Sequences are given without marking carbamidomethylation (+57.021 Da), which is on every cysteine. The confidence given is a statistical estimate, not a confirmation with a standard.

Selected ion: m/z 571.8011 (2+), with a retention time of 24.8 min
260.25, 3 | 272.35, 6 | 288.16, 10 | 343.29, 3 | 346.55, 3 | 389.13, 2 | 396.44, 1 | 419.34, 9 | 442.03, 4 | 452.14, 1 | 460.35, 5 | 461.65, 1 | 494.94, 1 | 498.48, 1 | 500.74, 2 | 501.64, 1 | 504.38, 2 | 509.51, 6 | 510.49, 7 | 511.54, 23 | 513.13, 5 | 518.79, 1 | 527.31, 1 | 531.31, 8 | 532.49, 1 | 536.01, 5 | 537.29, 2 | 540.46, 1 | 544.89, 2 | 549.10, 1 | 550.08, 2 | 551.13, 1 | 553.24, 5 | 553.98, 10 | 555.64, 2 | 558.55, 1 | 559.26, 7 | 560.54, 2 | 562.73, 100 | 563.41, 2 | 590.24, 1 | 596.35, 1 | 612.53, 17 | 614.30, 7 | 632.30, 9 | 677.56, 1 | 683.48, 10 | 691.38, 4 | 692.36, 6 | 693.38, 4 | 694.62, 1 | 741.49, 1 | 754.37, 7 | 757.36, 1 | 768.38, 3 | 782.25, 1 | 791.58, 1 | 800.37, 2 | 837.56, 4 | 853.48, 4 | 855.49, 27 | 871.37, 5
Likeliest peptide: TWTAATPAAPR (prob. 0.99)
Modified residues: none
Chemical formula: C51H79N15O15
Monoisotopic mass: 1141.5880 Da
Precursor mass error: -0.3 ppm
Matched intensity: 70%
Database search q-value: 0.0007
Observed mass: 1141.588 Da
Specificity: one end was not made by the enzyme
Order taken from the database: T1-W2, P7-A8, P10-R11
Fragment annotation:
260.25, 3 = a2 | 272.35, 6 = y2 | 288.16, 10 = b2 | 343.29, 3 = y3 | 346.55, 3 = ? | 389.13, 2 = b3 | 396.44, 1 = ? | 419.34, 9 = y9-H2O++ | 442.03, 4 = ? | 452.14, 1 = ? | 460.35, 5 = b4 | 461.65, 1 = ? | 494.94, 1 = ? | 498.48, 1 = ? | 500.74, 2 = ? | 501.64, 1 = ? | 504.38, 2 = ? | 509.51, 6 = ? | 510.49, 7 = ? | 511.54, 23 = y5 | 513.13, 5 = ? | 518.79, 1 = ? | 527.31, 1 = ? | 531.31, 8 = b5 | 532.49, 1 = b5 isotope | 536.01, 5 = ? | 537.29, 2 = ? | 540.46, 1 = ? | 544.89, 2 = ? | 549.10, 1 = ? | 550.08, 2 = ? | 551.13, 1 = ? | 553.24, 5 = ? | 553.98, 10 = ? | 555.64, 2 = ? | 558.55, 1 = ? | 559.26, 7 = ? | 560.54, 2 = ? | 562.73, 100 = precursor-H2O++ | 563.41, 2 = ? | 590.24, 1 = ? | 596.35, 1 = ? | 612.53, 17 = y6 | 614.30, 7 = b6-H2O | 632.30, 9 = b6 | 677.56, 1 = ? | 683.48, 10 = y7 | 691.38, 4 = ? | 692.36, 6 = ? | 693.38, 4 = ? | 694.62, 1 = ? | 741.49, 1 = ? | 754.37, 7 = y8 | 757.36, 1 = ? | 768.38, 3 = ? | 782.25, 1 = ? | 791.58, 1 = ? | 800.37, 2 = ? | 837.56, 4 = y9-H2O | 853.48, 4 = b9-H2O | 855.49, 27 = y9 | 871.37, 5 = b9

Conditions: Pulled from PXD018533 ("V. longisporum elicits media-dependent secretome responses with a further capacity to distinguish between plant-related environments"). The analysed material came from Verticillium longisporum. Protease used: trypsin. The spectra come from LTQ Orbitrap Velos, and fragmentation was by CID. The fragment scans are low resolution (about ±0.5 m/z).